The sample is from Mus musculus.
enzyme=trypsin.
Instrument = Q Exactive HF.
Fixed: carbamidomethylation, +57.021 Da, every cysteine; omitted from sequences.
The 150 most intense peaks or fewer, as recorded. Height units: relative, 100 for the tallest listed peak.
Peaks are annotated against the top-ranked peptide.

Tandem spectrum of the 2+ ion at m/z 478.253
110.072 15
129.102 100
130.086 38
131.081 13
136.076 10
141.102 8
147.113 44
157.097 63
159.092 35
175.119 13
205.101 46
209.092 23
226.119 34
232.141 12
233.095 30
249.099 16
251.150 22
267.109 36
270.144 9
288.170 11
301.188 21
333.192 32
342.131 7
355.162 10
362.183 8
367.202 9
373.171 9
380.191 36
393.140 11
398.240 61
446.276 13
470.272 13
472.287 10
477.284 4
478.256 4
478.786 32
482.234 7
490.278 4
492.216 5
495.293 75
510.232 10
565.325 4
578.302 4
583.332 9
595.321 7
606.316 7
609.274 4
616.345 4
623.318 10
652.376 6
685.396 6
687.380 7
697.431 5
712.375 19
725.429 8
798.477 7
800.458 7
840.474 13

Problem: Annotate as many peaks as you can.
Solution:
110.072,Imm-H
129.102,y1-H2O
130.086,y1-NH3
147.113,y1
159.092,Imm-W
226.119,b2-H2O
333.192,y2
355.162,b3-H2O
362.183,int EHL-H2O
373.171,b3
380.191,int EHL
446.276,y3
478.256,parent^2+
482.234,a4
492.216,b4-H2O
510.232,b4
565.325,y4-H2O
583.332,y4
595.321,a5
623.318,b5
712.375,y5
840.474,y6

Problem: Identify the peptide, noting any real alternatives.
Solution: DKEHLWK
Confidence: 0.99